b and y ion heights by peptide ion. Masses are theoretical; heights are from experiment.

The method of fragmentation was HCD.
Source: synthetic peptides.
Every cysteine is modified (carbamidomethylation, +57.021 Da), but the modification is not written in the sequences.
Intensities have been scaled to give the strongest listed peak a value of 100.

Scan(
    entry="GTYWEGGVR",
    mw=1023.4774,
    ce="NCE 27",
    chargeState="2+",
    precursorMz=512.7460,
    mz=np.array([159.076, 175.119, 331.209, 352.180, 388.230, 433.711, 508.219, 517.273, 637.262, 703.352, 866.416]),
    intensity=np.array([10, 5, 5, 5, 55, 32, 6, 89, 1, 100, 41]),
    ann=["b(2)", "y(1)", "y(3)", "y(6)(2+)", "y(4)", "y(7)(2+)", "b(4)", "y(5)", "b(5)", "y(6)", "y(7)"]
)

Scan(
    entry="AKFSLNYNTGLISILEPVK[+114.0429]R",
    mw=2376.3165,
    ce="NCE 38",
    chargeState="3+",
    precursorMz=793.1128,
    mz=np.array([175.119, 200.139, 307.193, 347.208, 417.257, 434.240, 516.325, 547.324, 605.317, 613.378, 661.367, 742.421, 824.430, 855.505, 938.473, 968.589, 1039.521, 1055.621, 1096.542, 1168.705, 1209.626, 1322.710, 1338.810, 1409.742]),
    intensity=np.array([17, 6, 8, 2, 4, 2, 4, 3, 2, 100, 3, 42, 4, 61, 3, 15, 2, 38, 12, 7, 10, 1, 1, 1]),
    ann=["y(1)", "b(2)", "y(4)(2+)", "b(3)", "y(2)", "b(4)", "y(3)", "b(5)", "b(11)(2+)", "y(4)", "b(6)", "y(5)", "b(7)", "y(6)", "b(8)", "y(7)", "b(9)", "y(8)", "b(10)", "y(9)", "b(11)", "b(12)", "y(11)", "b(13)"]
)

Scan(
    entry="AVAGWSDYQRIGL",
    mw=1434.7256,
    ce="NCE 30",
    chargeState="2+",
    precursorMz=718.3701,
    mz=np.array([132.102, 171.113, 189.123, 242.150, 299.171, 302.207, 458.309, 485.251, 567.770, 569.288, 572.283, 586.367, 624.312, 633.317, 749.430, 864.457, 951.489, 1134.533, 1137.569, 1194.590, 1247.617, 1265.627]),
    intensity=np.array([11, 56, 8, 18, 14, 4, 14, 7, 4, 9, 3, 13, 4, 3, 28, 33, 100, 7, 20, 40, 3, 39]),
    ann=["y(1)", "b(2)", "y(2)", "b(3)", "b(4)", "y(3)", "y(4)", "b(5)", "b(10)(2+)", "y(9)(2+)", "b(6)", "y(5)", "b(11)(2+)", "y(11)(2+)", "y(6)", "y(7)", "y(8)", "b(10)", "y(9)", "y(10)", "b(11)", "y(11)"]
)

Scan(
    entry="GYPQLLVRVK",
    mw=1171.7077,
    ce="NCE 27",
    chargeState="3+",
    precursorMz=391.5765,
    mz=np.array([147.113, 221.092, 246.181, 364.263, 402.282, 428.292, 476.819, 501.351, 614.435, 727.519, 855.577]),
    intensity=np.array([6, 12, 1, 3, 4, 7, 100, 12, 21, 50, 15]),
    ann=["y(1)", "b(2)", "y(2)", "y(6)(2+)", "y(3)", "y(7)(2+)", "y(8)(2+)", "y(4)", "y(5)", "y(6)", "y(7)"]
)

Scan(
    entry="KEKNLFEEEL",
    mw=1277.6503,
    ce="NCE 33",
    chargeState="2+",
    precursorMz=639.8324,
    mz=np.array([132.102, 258.145, 261.145, 380.721, 386.240, 390.187, 445.243, 500.283, 509.764, 574.285, 613.367, 666.298, 760.435, 889.478, 1018.520, 1021.520, 1147.563, 1150.563]),
    intensity=np.array([100, 17, 19, 4, 25, 12, 23, 15, 42, 48, 54, 4, 65, 67, 81, 10, 40, 6]),
    ann=["y(1)", "b(2)", "y(2)", "b(6)(2+)", "b(3)", "y(3)", "b(7)(2+)", "b(4)", "b(8)(2+)", "b(9)(2+)", "b(5)", "y(5)", "b(6)", "b(7)", "b(8)", "y(8)", "b(9)", "y(9)"]
)

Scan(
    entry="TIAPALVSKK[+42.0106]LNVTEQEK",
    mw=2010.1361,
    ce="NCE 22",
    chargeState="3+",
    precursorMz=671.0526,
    mz=np.array([215.139, 286.176, 567.350, 582.871, 629.854, 634.304, 639.893, 673.370, 689.427, 722.904, 733.373, 779.446, 814.965, 847.416, 863.491, 899.009]),
    intensity=np.array([26, 16, 2, 1, 1, 4, 1, 6, 1, 9, 1, 6, 5, 3, 81, 100]),
    ann=["b(2)", "b(3)", "b(6)", "b(11)(2+)", "y(10)(2+)", "y(5)", "b(12)(2+)", "y(11)(2+)", "b(13)(2+)", "y(12)(2+)", "y(6)", "y(13)(2+)", "y(14)(2+)", "y(7)", "y(15)(2+)", "y(16)(2+)"]
)

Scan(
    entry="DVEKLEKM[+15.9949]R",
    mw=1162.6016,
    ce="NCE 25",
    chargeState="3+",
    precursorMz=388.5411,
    mz=np.array([175.119, 215.103, 225.628, 290.150, 322.154, 346.692, 410.739, 450.249, 472.240, 475.260, 524.795, 579.292, 585.324, 692.376]),
    intensity=np.array([8, 7, 3, 2, 4, 3, 23, 6, 2, 100, 12, 4, 2, 8]),
    ann=["y(1)", "b(2)", "y(3)(2+)", "y(4)(2+)", "y(2)", "y(5)(2+)", "y(6)(2+)", "y(3)", "b(4)", "y(7)(2+)", "y(8)(2+)", "y(4)", "b(5)", "y(5)"]
)

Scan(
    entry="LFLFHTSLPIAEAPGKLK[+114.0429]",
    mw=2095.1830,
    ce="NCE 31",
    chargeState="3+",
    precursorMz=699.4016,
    mz=np.array([261.160, 328.708, 364.227, 374.244, 480.271, 502.335, 520.809, 528.797, 559.356, 569.335, 585.340, 620.858, 656.409, 685.379, 727.446, 759.419, 846.451, 856.489, 918.525, 927.526, 959.535, 1040.610, 1056.588, 1169.672, 1240.709, 1369.751, 1440.789]),
    intensity=np.array([10, 31, 4, 9, 2, 5, 1, 21, 9, 3, 5, 7, 100, 2, 17, 3, 7, 8, 1, 13, 25, 1, 2, 7, 4, 2, 1]),
    ann=["b(2)", "y(5)(2+)", "y(6)(2+)", "b(3)", "b(8)(2+)", "y(3)", "y(9)(2+)", "b(9)(2+)", "y(4)", "y(10)(2+)", "b(10)(2+)", "b(11)(2+)", "y(5)", "b(12)(2+)", "y(6)", "b(6)", "b(7)", "y(7)", "y(16)(2+)", "y(8)", "b(8)", "y(9)", "b(9)", "b(10)", "b(11)", "b(12)", "b(13)"]
)

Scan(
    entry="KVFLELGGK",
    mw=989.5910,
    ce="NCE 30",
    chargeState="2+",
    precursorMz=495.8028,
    mz=np.array([147.113, 204.134, 228.171, 261.156, 374.240, 375.239, 488.323, 503.282, 616.366, 617.366, 730.450, 763.435, 787.471, 844.493, 862.503]),
    intensity=np.array([19, 7, 11, 17, 22, 4, 1, 17, 19, 9, 2, 100, 2, 2, 44]),
    ann=["y(1)", "y(2)", "b(2)", "y(3)", "y(4)", "b(3)", "b(4)", "y(5)", "y(6)", "b(5)", "b(6)", "y(7)", "b(7)", "b(8)", "y(8)"]
)

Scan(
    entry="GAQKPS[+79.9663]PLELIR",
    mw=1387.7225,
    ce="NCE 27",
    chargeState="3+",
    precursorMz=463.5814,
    mz=np.array([129.066, 175.119, 201.147, 257.124, 288.203, 370.737, 385.219, 401.287, 502.762, 530.330, 566.810, 630.839, 643.414, 666.358, 740.466, 746.323, 988.450, 1004.518]),
    intensity=np.array([24, 18, 2, 5, 13, 7, 2, 42, 22, 100, 24, 10, 17, 2, 12, 3, 2, 11]),
    ann=["b(2)", "y(1)", "y(3)(2+)", "b(3)", "y(2)", "y(6)(2+)", "b(4)", "y(3)", "y(8)(2+)", "y(4)", "y(9)(2+)", "y(10)(2+)", "y(5)", "y(11)(2+)", "y(6)", "b(7)", "b(9)", "y(8)"]
)

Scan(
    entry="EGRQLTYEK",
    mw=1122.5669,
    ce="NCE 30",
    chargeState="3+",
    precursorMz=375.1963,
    mz=np.array([147.113, 220.113, 270.637, 276.155, 343.172, 439.219, 471.231, 497.769, 540.266, 584.315, 653.350, 848.426]),
    intensity=np.array([89, 8, 3, 76, 16, 100, 24, 11, 87, 5, 8, 5]),
    ann=["y(1)", "y(3)(2+)", "y(4)(2+)", "y(2)", "b(3)", "y(3)", "b(4)", "y(8)(2+)", "y(4)", "b(5)", "y(5)", "b(7)"]
)

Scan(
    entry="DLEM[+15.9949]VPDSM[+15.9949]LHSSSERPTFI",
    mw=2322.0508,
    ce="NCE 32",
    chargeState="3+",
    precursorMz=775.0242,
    mz=np.array([132.102, 229.118, 279.170, 358.161, 477.271, 505.196, 580.788, 604.265, 637.330, 710.848, 754.364, 762.414, 811.878, 849.446, 860.404, 909.938, 936.479, 983.456, 1023.511, 1047.977, 1160.569, 1273.654]),
    intensity=np.array([2, 18, 2, 21, 4, 23, 3, 4, 1, 1, 15, 1, 4, 4, 100, 19, 9, 4, 19, 2, 11, 3]),
    ann=["y(1)", "b(2)", "y(2)", "b(3)", "y(4)", "b(4)", "y(10)(2+)", "b(5)", "y(11)(2+)", "y(12)(2+)", "y(13)(2+)", "y(6)", "y(14)(2+)", "y(7)", "y(15)(2+)", "y(16)(2+)", "y(8)", "y(17)(2+)", "y(9)", "y(18)(2+)", "y(10)", "y(11)"]
)